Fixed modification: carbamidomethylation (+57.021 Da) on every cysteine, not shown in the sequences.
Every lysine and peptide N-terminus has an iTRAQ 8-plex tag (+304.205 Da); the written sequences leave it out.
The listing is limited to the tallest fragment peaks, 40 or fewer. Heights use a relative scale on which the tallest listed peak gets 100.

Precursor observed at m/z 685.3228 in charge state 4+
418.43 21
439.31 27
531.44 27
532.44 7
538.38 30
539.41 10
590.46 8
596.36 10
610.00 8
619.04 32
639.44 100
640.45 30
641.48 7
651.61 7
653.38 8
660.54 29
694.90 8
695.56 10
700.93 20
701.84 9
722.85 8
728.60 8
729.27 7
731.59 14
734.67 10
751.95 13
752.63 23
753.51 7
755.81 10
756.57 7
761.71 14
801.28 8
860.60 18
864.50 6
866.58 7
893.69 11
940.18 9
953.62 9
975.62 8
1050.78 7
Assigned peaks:
439.31: y3 +TYR
538.38: y4 +V
639.44: y5 +T
866.58: y7 +NI
953.62: y8 +S
694.90: y11^2+ +CQM[Oxidation]
751.95: y12^2+ +N
940.18: y15^2+ +DNM[Oxidation]
418.43: b1 +L
531.44: b2 +I
660.54: b3 +E
731.59: b4 +A
860.60: b5 +E
975.62: b6 +D
619.04: b8^2+ +NM[Oxidation]
755.81: b10^2+ +NC
893.69: b12^2+ +QM[Oxidation]
1050.78: b15^2+ +SNI
532.44: b2 M+1
539.41: y4 M+1
640.45: y5 M+1
Proposed peptide: LIEAEDNM[Oxidation]NCQM[Oxidation]SNITVTYR
Confidence in the match: near certain, 99%
Alternatives: none
Modifications: oxidation on M8 and oxidation on M12
Monoisotopic mass: 2737.2664 Da
Neutral mass: 2737.262 Da

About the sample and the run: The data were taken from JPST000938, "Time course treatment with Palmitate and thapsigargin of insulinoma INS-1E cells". This one is from Rattus rattus. Proteins were subjected to digestion with trypsin. The instrument in this experiment was LTQ Orbitrap Velos; ions were fragmented by CID. The fragment scans are low resolution (about ±0.5 m/z).